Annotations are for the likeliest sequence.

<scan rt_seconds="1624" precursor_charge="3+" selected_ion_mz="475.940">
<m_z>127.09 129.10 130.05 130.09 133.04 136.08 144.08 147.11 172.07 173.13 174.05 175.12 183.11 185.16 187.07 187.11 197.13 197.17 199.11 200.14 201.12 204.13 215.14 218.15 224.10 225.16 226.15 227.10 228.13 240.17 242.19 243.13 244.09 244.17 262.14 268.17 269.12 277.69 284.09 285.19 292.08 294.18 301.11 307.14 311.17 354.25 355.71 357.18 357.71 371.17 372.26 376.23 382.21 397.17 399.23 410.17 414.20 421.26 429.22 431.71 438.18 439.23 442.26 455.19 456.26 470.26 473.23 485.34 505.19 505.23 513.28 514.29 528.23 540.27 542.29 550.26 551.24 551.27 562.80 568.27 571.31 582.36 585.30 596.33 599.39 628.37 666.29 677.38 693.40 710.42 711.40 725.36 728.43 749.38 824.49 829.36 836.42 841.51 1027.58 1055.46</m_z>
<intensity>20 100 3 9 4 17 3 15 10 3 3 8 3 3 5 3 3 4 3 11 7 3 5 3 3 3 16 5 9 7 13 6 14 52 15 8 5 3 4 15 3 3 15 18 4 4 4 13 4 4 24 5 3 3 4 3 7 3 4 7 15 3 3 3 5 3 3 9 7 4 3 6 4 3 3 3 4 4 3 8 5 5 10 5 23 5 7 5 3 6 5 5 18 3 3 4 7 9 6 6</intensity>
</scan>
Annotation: 147.11 y1 +K | 244.17 y2 +P | 372.26 y3 +K | 485.34 y4 +I | 599.39 y5 +N | 728.43 y6 +E | 841.51 y7 +L | 421.26 y7++ | 1027.58 y9 +GE | 514.29 y9++ | 571.31 y10++ +N | 285.19 b2 +[Carbamyl]-LK | 399.23 b3 +N | 456.26 b4 +G | 585.30 b5 +E | 130.09 y1-NH3 | 226.15 y2-H2O | 354.25 y3-H2O | 582.36 y5-NH3 | 710.42 y6-H2O | 711.40 y6-NH3 | 355.71 y6-H2O++ | 824.49 y7-NH3 | 562.80 y10-NH3++ | 268.17 b2-NH3 | 382.21 b3-NH3 | 439.23 b4-NH3 | 568.27 b5-NH3 | 129.10 a1 | 470.26 precursor-NH3+++ | 144.08 internal NG-CO | 172.07 internal NG | 187.07 internal GE | 200.14 internal NI-CO | 215.14 internal EL-CO | 228.13 internal NI | 242.19 internal IK | 243.13 internal EL | 244.09 internal EN | 301.11 internal NGE | 357.18 internal LEN | 414.20 internal NGEL
Hits: {"[Carbamyl]-LKNGELENIKPK": "99%"}
Molecular formula: C62H108N18O20 | Calculated mass: 1424.7987 Da | Intensity explained: 62% | Bond coverage: 10 of 11 | From protein: Platelet-activating factor acetylhydrolase IB subunit alpha2 (PAFAH1B2, P68402) | Protein's organism: Homo sapiens | Residues the ladder does not order: L1-K2

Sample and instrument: Organism of origin: Homo sapiens. The sample: clinical group: histologically normal; time: fetal; material: testis; extract: basic reversed-phase peptide fractionation; method: basic reversed-phase fractionation, LTQ Orbitrap Elite; fraction: 19. Digestion was done with trypsin. For these spectra the fragmentation method was HCD.